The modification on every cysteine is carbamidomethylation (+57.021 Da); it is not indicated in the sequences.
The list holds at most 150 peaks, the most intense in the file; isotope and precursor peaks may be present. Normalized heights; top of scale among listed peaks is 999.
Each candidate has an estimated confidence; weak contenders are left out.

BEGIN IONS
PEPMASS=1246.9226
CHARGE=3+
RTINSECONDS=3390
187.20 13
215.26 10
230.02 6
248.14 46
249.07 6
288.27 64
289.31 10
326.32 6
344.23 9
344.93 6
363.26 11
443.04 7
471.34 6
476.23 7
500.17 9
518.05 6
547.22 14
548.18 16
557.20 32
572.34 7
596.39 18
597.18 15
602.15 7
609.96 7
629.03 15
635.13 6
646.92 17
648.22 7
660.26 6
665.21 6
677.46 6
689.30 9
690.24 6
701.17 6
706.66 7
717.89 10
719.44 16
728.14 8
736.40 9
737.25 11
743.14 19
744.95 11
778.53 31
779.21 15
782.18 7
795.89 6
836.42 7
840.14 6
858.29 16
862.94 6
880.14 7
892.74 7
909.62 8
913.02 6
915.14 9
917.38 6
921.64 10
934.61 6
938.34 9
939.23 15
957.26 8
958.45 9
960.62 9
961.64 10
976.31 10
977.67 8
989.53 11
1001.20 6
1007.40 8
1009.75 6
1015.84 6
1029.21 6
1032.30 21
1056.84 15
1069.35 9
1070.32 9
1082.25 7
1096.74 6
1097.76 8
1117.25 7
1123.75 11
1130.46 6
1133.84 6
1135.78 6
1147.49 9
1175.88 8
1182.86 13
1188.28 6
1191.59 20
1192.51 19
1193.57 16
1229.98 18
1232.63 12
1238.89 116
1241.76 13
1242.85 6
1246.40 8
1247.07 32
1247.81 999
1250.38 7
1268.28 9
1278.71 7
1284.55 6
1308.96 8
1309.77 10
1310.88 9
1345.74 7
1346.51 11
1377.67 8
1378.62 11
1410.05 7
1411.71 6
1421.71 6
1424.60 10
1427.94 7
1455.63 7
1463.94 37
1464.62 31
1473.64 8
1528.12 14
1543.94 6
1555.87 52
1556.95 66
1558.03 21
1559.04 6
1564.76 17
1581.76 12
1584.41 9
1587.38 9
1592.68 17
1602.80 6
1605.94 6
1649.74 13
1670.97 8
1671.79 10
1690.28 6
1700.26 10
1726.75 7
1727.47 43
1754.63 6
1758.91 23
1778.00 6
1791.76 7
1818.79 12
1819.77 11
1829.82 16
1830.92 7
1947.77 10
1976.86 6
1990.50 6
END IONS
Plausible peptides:
1) TLEVEIEPGVRDGMEYPFIGEGEPHVDGEPGDLR (prob. 0.99)
PTMs: none
Monoisotopic mass: 3737.7519 Da
Share of listed intensity explained: 11%
Bonds covered: 13 of 33
From protein: DnaJ homolog subfamily B member 11 (DNAJB11, Q9UBS4)
Residues: 207-240
Residues the ladder does not order: T1-L2, V4-E5, E7-Y16, I19-E23, P24-H25, G28-E29, P30-D32, L33-R34
Annotated peaks: 187.20 (a2), 215.26 (b2), 288.27 (y2), 344.23 (b3), 557.20 (y5), 572.34 (b5), 596.39 (y11^2), 743.14 (y7), 858.29 (y8), 957.26 (y9), 958.45 (b17^2), 1032.30 (b18^2), 1191.59 (y11), 1192.51 (y11 isotope), 1378.62 (b13-17), 1528.12 (y28^2), 1584.41 (y29^2), 1818.79 (b16), 1819.77 (b16 isotope)

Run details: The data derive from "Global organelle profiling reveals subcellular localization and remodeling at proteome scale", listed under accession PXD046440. The study's record names Homo sapiens and Human coronavirus OC43. Recorded for this sample: strain: HEK293; material: cells. Digest: trypsin. Data were collected with HCD fragmentation on Orbitrap Fusion Lumos. MS2 resolution: low (0.5 m/z tolerance).